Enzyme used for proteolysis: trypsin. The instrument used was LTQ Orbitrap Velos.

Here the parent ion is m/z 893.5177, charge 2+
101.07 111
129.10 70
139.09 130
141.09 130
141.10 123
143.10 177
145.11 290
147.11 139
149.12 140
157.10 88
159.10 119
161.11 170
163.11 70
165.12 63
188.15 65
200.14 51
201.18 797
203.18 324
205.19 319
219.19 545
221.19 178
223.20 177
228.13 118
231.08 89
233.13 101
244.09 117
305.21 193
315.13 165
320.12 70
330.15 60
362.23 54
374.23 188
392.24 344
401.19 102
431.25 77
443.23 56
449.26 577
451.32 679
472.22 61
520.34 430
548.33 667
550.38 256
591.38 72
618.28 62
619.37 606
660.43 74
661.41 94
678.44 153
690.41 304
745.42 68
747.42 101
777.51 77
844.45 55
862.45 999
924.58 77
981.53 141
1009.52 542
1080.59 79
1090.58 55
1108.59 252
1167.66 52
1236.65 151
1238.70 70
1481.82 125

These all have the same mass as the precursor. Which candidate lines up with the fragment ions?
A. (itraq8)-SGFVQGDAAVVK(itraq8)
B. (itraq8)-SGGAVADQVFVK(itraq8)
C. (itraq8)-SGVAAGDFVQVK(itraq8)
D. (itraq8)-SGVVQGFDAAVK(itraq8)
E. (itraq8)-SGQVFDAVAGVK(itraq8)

C, which is (itraq8)-SGVAAGDFVQVK(itraq8).

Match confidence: very high, 99%
Identified fragments:
* 101.07 = imm Q
* 129.10 = int. GV-CO
* 157.10 = int. GV
* 200.14 = int. VQ-CO
* 228.13 = int. VQ
* 244.09 = int. AGD
* 305.21 = tag ion
* 315.13 = int. AAGD
* 320.12 = int. GDF
* 392.24 = b1
* 431.25 = b2-H2O
* 449.26 = b2
* 451.32 = y1
* 520.34 = a3
* 548.33 = b3
* 550.38 = y2
* 591.38 = a4
* 619.37 = b4
* 660.43 = y3-H2O
* 661.41 = y3-NH3
* 678.44 = y3
* 690.41 = b5
* 747.42 = b6
* 777.51 = y4
* 844.45 = b7-H2O
* 862.45 = b7
* 924.58 = y5
* 981.53 = a8
* 1009.52 = b8
* 1080.59 = a9
* 1090.58 = b9-H2O
* 1108.59 = b9
* 1167.66 = y8
* 1236.65 = b10
* 1238.70 = y9